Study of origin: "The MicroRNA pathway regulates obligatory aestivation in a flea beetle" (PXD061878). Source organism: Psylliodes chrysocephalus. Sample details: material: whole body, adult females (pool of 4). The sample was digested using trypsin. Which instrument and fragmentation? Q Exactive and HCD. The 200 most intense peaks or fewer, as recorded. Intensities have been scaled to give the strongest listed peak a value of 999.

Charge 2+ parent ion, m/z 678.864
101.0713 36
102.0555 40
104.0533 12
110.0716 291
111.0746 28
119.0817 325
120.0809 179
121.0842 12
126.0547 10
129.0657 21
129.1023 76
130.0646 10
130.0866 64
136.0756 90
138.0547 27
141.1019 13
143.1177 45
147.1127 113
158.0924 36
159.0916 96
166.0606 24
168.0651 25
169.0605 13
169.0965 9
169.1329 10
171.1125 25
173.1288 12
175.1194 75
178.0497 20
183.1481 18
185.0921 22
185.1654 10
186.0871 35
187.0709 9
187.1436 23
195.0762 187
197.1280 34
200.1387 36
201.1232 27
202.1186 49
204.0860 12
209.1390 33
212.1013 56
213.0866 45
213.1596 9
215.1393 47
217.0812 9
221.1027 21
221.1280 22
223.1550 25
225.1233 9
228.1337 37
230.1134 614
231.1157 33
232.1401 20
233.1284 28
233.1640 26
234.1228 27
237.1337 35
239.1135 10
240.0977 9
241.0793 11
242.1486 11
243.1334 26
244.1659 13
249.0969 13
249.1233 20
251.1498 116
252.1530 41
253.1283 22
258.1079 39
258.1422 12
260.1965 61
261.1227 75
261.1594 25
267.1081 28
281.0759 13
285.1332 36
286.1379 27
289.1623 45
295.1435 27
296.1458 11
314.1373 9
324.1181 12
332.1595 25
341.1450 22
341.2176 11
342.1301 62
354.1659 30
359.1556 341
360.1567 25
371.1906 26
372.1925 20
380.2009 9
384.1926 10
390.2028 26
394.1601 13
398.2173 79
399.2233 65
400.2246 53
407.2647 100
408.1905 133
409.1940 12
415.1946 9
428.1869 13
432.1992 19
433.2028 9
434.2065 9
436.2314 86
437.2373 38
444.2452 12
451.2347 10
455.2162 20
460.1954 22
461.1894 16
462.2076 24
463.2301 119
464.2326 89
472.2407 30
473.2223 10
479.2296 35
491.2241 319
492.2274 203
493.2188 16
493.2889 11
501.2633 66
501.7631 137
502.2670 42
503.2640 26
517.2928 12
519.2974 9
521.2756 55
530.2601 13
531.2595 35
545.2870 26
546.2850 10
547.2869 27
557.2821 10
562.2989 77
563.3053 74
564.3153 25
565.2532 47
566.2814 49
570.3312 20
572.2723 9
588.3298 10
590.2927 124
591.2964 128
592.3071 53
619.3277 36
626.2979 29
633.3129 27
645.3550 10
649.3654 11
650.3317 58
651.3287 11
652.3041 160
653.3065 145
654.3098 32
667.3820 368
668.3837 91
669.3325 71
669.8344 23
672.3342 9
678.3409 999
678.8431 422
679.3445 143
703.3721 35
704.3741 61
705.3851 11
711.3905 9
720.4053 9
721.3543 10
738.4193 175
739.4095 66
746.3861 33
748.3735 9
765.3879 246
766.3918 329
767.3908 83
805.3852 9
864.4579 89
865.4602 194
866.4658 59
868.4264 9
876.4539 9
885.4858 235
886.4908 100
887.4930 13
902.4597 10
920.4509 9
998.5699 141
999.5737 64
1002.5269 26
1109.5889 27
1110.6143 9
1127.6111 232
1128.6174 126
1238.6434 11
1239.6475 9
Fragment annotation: 101.0713 [imm Q]; 102.0555 [imm E]; 120.0809 [imm F]; 121.0842 [imm F iso1]; 129.1023 [y1-H2O]; 130.0866 [y1-NH3]; 136.0756 [imm Y]; 147.1127 [y1]; 202.1186 [a2]; 212.1013 [b2-H2O]; 213.0866 [b2-NH3]; 230.1134 [b2]; 231.1157 [b2 iso1]; 260.1965 [y2]; 332.1595 [int APY]; 341.1450 [b3-H2O]; 342.1301 [b3-NH3]; 359.1556 [b3]; 360.1567 [b3 iso1]; 371.1906 [int QEL]; 372.1925 [int ELF-H2O]; 390.2028 [int ELF]; 407.2647 [y3]; 408.1905 [int PYF]; 409.1940 [int PYF iso1]; 444.2452 [a4]; 455.2162 [b4-NH3]; 472.2407 [b4]; 479.2296 [int FAPY]; 521.2756 [int PYFL]; 570.3312 [y4]; 619.3277 [y10-H2O²⁺]; 667.3820 [y5]; 668.3837 [y5 iso1]; 672.3342 [b6-H2O]; 738.4193 [y6]; 885.4858 [y7]; 886.4908 [y7 iso1]; 887.4930 [y7 iso2]; 998.5699 [y8]; 999.5737 [y8 iso1]; 1127.6111 [y9]; 1128.6174 [y9 iso1]; 1238.6434 [y10-NH3]; 1239.6475 [y10-NH3 iso1]
Best hit: TQELFAPYFLK
ID confidence: almost certain
PTMs: none
Elemental formula: C67H97N13O17
Monoisotopic mass: 1355.7125 Da
Explained intensity: 33%
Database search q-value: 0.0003
Protein match: Fatty acyl-CoA reductase (PSYICH_LOCUS10448, A0A9P0D440)
Residues the ladder does not order: T1-Q2